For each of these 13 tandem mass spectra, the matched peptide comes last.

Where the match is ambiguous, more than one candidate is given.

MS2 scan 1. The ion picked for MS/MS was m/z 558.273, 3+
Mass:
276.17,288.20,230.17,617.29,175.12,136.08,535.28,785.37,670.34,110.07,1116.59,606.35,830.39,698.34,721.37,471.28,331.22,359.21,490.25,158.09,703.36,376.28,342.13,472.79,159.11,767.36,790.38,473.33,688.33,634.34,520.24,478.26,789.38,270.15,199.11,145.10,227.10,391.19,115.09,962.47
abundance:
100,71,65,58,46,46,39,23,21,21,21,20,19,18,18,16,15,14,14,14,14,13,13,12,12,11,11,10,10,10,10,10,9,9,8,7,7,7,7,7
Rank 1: [+229.1629]-TM[+15.9949]GYSVTAPEDTR (very strong, 99%)
Assigned peaks: 136.08 is Imm-Y | 158.09 is y1-NH3+ | 175.12 is y1+ | 199.11 is int. PE-CO | 227.10 is int. PE | 230.17 is whole tag | 270.15 is int. TAP | 276.17 is y2+ | 331.22 is b1+ | 342.13 is int. PED | 391.19 is y3+ | 471.28 is b3-CH4SO+ | 478.26 is b2+ | 520.24 is y4+ | 535.28 is b3+ | 617.29 is y5+ | 634.34 is b4-CH4SO+ | 670.34 is a4+ | 688.33 is y6+ | 698.34 is b4+ | 721.37 is b5-CH4SO+ | 767.36 is b5-H2O+ | 785.37 is b5+ | 789.38 is y7+

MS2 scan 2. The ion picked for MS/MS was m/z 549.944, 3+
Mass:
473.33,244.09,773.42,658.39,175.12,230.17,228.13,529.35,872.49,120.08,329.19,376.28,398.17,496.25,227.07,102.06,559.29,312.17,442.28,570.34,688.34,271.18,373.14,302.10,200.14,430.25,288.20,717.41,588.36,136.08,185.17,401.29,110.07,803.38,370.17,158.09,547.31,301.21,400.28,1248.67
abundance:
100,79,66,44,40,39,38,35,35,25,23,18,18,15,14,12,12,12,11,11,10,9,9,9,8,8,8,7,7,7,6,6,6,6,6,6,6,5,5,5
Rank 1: [+229.1629]-AEEENEFQIPGR (very strong, 99%)
Assigned peaks: 102.06 is Imm-E | 120.08 is Imm-F | 158.09 is y1-NH3+ | 175.12 is y1+ | 230.17 is whole tag | 301.21 is b1+ | 312.17 is y3-NH3+ | 329.19 is y3+ | 373.14 is int. EEN | 430.25 is b2+ | 442.28 is y4+ | 559.29 is b3+ | 570.34 is y5+ | 688.34 is b4+ | 717.41 is y6+

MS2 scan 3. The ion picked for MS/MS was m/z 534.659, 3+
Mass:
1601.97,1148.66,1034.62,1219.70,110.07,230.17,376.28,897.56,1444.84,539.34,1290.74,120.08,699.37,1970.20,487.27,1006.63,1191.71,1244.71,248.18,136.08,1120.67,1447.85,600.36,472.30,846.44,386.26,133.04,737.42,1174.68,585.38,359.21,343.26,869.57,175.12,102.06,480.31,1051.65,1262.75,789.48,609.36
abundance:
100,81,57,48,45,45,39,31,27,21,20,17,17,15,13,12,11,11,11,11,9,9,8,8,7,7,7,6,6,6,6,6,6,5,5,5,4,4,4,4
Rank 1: [+229.1629]-LELVEQERK[+229.1629] (strong, 90%)
Assigned peaks: 102.06 is Imm-E | 230.17 is whole tag | 343.26 is b1+ | 376.28 is y1+ | 472.30 is b2+ | 585.38 is b3+ | 789.48 is y4+ | 1601.97 is precursor+

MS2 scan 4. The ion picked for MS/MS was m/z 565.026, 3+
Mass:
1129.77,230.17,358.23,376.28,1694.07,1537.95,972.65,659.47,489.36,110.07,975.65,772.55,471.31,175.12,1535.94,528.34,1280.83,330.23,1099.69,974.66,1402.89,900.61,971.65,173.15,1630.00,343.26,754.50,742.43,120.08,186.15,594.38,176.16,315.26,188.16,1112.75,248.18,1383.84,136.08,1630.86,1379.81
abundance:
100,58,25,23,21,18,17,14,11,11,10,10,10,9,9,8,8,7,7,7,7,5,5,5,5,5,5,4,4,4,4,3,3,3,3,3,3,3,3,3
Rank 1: [+229.1629]-LQK[+229.1629]AAEAFK[+229.1629] (strong, 90%)
Assigned peaks: 120.08 is Imm-F | 230.17 is whole tag | 315.26 is a1+ | 343.26 is b1+ | 376.28 is y1+ | 471.31 is b2+ | 594.38 is y3+ | 1099.69 is b6+

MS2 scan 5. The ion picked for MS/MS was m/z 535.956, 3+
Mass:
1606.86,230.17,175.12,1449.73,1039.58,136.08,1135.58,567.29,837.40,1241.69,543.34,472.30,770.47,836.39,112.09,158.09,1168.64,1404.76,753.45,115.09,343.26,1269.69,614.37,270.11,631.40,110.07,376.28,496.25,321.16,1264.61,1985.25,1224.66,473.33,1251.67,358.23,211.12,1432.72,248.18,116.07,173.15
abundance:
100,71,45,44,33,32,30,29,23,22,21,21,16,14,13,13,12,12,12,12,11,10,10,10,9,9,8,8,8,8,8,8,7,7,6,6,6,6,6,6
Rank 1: [+229.1629]-LEAARPGDAGTYR (very strong, 99%)
Assigned peaks: 112.09 is Imm-R-NH3 | 136.08 is Imm-Y | 158.09 is y1-NH3+ | 175.12 is y1+ | 230.17 is whole tag | 270.11 is int. PGD | 321.16 is y2-NH3+ | 343.26 is b1+ | 472.30 is b2+ | 496.25 is y4+ | 543.34 is b3+ | 567.29 is y5+ | 614.37 is b4+ | 753.45 is b5-NH3+ | 770.47 is b5+ | 836.39 is y8+ | 1039.58 is b8+

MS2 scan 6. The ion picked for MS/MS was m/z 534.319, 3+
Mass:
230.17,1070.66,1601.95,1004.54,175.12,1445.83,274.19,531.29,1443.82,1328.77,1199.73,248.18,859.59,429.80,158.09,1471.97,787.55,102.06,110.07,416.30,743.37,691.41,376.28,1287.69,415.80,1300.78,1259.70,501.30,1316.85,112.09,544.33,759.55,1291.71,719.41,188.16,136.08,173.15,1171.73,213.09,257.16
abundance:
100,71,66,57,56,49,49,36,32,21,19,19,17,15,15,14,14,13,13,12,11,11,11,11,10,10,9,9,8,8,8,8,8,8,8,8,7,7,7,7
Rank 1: [+229.1629]-LK[+229.1629]SAPDQEVR (very strong, 99%)
Assigned peaks: 102.06 is Imm-E | 112.09 is Imm-R-NH3 | 158.09 is y1-NH3+ | 175.12 is y1+ | 230.17 is whole tag | 257.16 is y2-NH3+ | 274.19 is y2+ | 429.80 is b4++ | 531.29 is y4+ | 743.37 is y6+ | 759.55 is a3+ | 787.55 is b3+ | 1070.66 is b6+

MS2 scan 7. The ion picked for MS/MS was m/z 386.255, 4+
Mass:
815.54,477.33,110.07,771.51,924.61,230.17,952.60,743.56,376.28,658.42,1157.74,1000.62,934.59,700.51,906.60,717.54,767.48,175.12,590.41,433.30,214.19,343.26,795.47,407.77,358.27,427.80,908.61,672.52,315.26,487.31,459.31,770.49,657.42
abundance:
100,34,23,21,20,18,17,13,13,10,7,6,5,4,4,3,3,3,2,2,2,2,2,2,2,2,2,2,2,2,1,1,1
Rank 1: [+229.1629]-IK[+229.1629]DHITK[+229.1629] (very strong, 99%)
Assigned peaks: 110.07 is Imm-H | 230.17 is whole tag | 315.26 is a1+ | 343.26 is b1+ | 358.27 is y1-H2O+ | 376.28 is y1+ | 459.31 is y2-H2O+ | 477.33 is y2+ | 590.41 is y3+ | 672.52 is a2+ | 700.51 is b2+ | 815.54 is b3+ | 924.61 is a4+ | 934.59 is b4-H2O+ | 952.60 is b4+

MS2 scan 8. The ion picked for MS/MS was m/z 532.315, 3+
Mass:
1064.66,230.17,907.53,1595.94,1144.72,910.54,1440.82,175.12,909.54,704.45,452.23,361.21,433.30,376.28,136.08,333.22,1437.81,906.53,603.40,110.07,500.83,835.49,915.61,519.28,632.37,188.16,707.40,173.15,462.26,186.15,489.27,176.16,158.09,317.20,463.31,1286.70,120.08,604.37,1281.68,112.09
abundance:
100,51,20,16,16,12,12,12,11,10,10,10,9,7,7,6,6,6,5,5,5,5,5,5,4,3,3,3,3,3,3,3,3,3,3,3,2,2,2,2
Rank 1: [+229.1629]-SLK[+229.1629]AGLDYNR (strong, 90%)
Assigned peaks: 112.09 is Imm-R-NH3 | 136.08 is Imm-Y | 158.09 is y1-NH3+ | 175.12 is y1+ | 230.17 is whole tag | 317.20 is b1+ | 452.23 is y3+ | 915.61 is b5+

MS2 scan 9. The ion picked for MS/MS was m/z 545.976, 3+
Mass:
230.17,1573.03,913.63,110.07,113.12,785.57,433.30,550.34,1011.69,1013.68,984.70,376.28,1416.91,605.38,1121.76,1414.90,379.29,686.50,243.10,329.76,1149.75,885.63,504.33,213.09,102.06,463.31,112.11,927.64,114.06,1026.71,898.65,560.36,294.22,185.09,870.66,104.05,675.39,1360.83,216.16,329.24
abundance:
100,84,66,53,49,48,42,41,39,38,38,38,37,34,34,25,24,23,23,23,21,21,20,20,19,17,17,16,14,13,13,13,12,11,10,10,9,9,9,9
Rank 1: [+42.0106]-AEMGSK[+229.1629]GVTAGK[+229.1629] (very strong, 99%)
Assigned peaks: 102.06 is Imm-E | 104.05 is Imm-M | 114.06 is b1+ | 230.17 is whole tag | 243.10 is b2+ | 376.28 is y1+ | 433.30 is y2+ | 504.33 is y3+ | 605.38 is y4+

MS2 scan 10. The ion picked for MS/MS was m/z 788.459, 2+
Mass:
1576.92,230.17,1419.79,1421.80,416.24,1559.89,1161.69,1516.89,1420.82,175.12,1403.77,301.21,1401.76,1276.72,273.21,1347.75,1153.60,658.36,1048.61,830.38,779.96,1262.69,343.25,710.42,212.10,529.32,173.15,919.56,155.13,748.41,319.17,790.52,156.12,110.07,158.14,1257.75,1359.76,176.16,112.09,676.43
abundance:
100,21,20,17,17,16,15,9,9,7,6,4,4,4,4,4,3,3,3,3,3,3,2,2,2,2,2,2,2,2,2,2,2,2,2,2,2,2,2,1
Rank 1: [+229.1629]-ADIEEIK[+229.1629]SGR (strong, 90%)
Assigned peaks: 112.09 is Imm-R-NH3 | 175.12 is y1+ | 230.17 is whole tag | 273.21 is a1+ | 301.21 is b1+ | 319.17 is y3+ | 416.24 is b2+ | 529.32 is b3+ | 658.36 is b4+ | 676.43 is y4+ | 1257.75 is b7+

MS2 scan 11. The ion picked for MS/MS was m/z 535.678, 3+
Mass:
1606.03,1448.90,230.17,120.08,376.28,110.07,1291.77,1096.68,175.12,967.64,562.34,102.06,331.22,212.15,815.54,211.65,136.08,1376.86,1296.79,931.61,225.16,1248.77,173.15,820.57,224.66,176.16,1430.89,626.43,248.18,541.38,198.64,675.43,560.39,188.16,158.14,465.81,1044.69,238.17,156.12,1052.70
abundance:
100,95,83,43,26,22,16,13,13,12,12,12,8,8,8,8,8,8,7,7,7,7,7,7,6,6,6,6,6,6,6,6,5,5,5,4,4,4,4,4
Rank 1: [+229.1629]-TLK[+229.1629]ELGEK[+229.1629] (strong, 90%)
Assigned peaks: 102.06 is Imm-E | 230.17 is whole tag | 331.22 is b1+ | 376.28 is y1+ | 465.81 is b4++ | 562.34 is y3+ | 675.43 is y4+

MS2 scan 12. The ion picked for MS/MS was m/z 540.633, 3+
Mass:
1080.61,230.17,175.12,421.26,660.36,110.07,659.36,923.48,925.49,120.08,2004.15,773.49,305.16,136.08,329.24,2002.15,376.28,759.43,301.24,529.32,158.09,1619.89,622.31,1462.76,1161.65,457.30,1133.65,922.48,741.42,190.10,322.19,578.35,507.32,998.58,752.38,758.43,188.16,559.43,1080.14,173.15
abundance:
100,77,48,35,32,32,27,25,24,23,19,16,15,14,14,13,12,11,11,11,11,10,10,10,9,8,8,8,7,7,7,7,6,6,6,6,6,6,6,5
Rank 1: [+229.1629]-AIRDEAIYHFR (strong, 85%)
Assigned peaks: 110.07 is Imm-H | 120.08 is Imm-F | 136.08 is Imm-Y | 158.09 is y1-NH3+ | 175.12 is y1+ | 230.17 is whole tag | 305.16 is y2-NH3+ | 322.19 is y2+ | 622.31 is y4+ | 998.58 is b7+ | 1133.65 is a8+ | 1161.65 is b8+ | 1619.89 is precursor+

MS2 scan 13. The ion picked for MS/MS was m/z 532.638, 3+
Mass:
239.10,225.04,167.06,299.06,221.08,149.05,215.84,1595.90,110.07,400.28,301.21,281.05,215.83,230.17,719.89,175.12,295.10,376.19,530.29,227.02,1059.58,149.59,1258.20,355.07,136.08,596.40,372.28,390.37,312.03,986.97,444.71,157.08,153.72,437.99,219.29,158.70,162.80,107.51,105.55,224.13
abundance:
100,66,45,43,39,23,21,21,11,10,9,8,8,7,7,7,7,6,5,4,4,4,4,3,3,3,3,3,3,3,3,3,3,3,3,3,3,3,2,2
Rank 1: [+229.1629]-AVHPNK[+229.1629]DNSR (strong, 90%)
Assigned peaks: 110.07 is Imm-H | 175.12 is y1+ | 230.17 is whole tag | 301.21 is b1+ | 372.28 is a2+ | 376.19 is y3+ | 400.28 is b2+ | 530.29 is y7++ | 1059.58 is y7+ | 1595.90 is precursor+

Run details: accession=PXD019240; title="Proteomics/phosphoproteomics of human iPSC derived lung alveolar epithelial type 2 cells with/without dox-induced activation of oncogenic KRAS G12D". In terms of species, the sample is from Homo sapiens. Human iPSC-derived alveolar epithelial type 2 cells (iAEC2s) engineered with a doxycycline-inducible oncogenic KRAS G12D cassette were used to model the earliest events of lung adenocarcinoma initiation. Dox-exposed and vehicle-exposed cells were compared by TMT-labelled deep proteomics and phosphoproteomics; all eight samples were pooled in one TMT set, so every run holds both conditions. Enzyme used for proteolysis: trypsin. Run on Q Exactive HF-X. Multiply charged fragments may be listed at their singly charged m/z, since the data were charge-deconvoluted.